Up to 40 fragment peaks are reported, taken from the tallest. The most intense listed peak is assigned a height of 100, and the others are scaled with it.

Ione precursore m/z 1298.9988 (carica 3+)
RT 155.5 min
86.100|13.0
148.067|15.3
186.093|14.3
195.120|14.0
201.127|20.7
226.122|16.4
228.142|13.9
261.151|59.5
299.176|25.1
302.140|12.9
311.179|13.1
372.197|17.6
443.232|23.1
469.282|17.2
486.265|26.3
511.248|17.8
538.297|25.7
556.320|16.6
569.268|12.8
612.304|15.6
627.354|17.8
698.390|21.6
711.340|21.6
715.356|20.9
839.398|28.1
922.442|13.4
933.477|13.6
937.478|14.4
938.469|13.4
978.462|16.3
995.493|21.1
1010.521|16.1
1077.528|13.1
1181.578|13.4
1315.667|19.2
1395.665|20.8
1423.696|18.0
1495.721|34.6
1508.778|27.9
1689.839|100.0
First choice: GVPQEEAGNIVSDVLAASVQGIAPPPPPKELDDDLDLE
Conf.: 90%
Mods: none
Monoisotopic mass: 3893.9422 Da
Neutral mass: 3893.975 Da
Fragment assignments:
mz,ion
148.067,y1
261.151,y2
1495.721,y13
1689.839,y15
937.478,y17 2+
511.248,b5
711.340,b7
995.493,b10
1181.578,b12
1395.665,b14
1508.778,b15
978.462,b10-NH3
1077.528,b11-NH3
226.122,int. PQ
299.176,int. QGI
302.140,int. VSD
486.265,int. KELD
86.100,immonium L/I

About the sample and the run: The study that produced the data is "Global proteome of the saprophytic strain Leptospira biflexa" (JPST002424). Conditions of this sample: organism: Leptospira biflexa; strain: serovar Patoc strain Patoc 1 (Paris); fraction: gel section 9. Proteolysis was carried out with trypsin. What were the spectra measured on? Q Exactive.